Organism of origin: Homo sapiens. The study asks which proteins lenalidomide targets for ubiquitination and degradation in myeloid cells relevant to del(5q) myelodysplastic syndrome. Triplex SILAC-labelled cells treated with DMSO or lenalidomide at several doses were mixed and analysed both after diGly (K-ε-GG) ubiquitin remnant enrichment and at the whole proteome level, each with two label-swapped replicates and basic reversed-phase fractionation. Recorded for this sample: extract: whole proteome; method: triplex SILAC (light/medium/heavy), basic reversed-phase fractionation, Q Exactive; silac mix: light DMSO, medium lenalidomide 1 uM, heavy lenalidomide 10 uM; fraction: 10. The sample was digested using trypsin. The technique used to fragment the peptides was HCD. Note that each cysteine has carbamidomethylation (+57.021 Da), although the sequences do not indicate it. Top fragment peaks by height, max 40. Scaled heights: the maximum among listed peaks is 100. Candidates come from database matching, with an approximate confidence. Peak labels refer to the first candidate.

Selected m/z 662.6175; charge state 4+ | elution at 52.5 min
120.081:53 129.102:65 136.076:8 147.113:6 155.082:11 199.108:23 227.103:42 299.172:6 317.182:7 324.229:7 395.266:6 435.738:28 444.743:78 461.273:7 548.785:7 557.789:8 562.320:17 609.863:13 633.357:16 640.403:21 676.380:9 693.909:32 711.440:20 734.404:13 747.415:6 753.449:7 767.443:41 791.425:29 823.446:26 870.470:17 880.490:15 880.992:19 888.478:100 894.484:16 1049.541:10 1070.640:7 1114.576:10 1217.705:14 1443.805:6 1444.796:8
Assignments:
147.113 → y1 +K
461.273 → y5
562.320 → y6 +T
633.357 → y7 +A
734.404 → y8 +T
791.425 → y9 +G
888.478 → y10 +P
444.743 → y10 2+
1114.576 → y12 +PE
557.789 → y12 2+
317.182 → b3 +STK
640.403 → b6 +PLL
711.440 → b7 +A
609.863 → b12 2+
693.909 → b14 2+ +PA
767.443 → b15 2+ +F
880.490 → b17 2+ +PE
129.102 → y1-H2O
870.470 → y10-H2O
435.738 → y10-H2O 2+
548.785 → y12-H2O 2+
299.172 → b3-H2O
199.108 → b4-NH3 2+
155.082 → internal-GP
227.103 → internal-PE
324.229 → internal-PLL
395.266 → internal-PLLA
120.081 → imm(F)
880.992 → b17 2+ iso1
Interpretation: STKPLLAPKPQGPAFPEPGTATGSGIK
Estimated confidence: confident, 99%
Formula: C120H195N31O36
Precursor error: +1.1 ppm
Explained intensity: 86%
Bond coverage: 13 of 26
Protein match: Docking protein 1 (DOK1, Q99704)
Protein's organism: Homo sapiens
Precursor neutral mass: 2646.441 Da
Order not shown by the fragments: S1-K3, P4-L6, P8-G12, P13-A14, P16-E17, G23-I26